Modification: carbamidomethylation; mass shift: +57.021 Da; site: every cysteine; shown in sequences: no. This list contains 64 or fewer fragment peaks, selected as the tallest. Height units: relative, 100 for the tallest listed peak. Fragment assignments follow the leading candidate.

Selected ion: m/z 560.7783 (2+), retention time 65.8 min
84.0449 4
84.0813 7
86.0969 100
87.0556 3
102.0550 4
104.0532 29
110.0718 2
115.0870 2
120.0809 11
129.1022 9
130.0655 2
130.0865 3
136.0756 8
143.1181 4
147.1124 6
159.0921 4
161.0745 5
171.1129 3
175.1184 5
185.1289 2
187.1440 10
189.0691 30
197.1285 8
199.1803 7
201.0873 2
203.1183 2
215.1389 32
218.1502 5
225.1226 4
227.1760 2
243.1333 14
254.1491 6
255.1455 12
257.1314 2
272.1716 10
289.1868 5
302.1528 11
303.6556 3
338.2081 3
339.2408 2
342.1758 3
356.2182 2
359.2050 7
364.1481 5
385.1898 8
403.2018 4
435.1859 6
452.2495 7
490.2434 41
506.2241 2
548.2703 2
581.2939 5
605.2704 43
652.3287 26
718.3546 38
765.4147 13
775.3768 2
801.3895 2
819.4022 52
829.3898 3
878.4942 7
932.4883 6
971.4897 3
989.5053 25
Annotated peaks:
86.0969 imm L/I
104.0532 imm M
143.1181 internal GL-CO
161.0745 a2
171.1129 internal GL
175.1184 y1
187.1440 internal LT-CO
189.0691 b2
197.1285 internal LT-H2O
215.1389 internal LT
255.1455 y2-NH3
272.1716 y2
302.1528 b3
342.1758 y3-NH3
359.2050 y3
385.1898 b4-H2O
403.2018 b4
490.2434 y4
605.2704 y5
718.3546 y6
801.3895 y7-H2O
819.4022 y7
932.4883 y8
971.4897 y9-H2O
989.5053 y9
Top hit: MGLTLDMSPR, confident
Modified residues: none
Monoisotopic mass: 1119.5417 Da
Intensity explained: 71%
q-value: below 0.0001
Source protein: DNA-directed RNA polymerase subunit beta' (rpoC, Q8DS47)
Organism: Streptococcus mutans
Stretches of unproven order: none

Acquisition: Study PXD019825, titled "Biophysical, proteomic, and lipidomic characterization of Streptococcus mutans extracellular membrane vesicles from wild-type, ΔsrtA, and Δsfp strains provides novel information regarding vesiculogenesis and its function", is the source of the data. The biological material was derived from Streptococcus mutans serotype C. Proteolytic enzyme: trypsin. MS instrument: Q Exactive HF.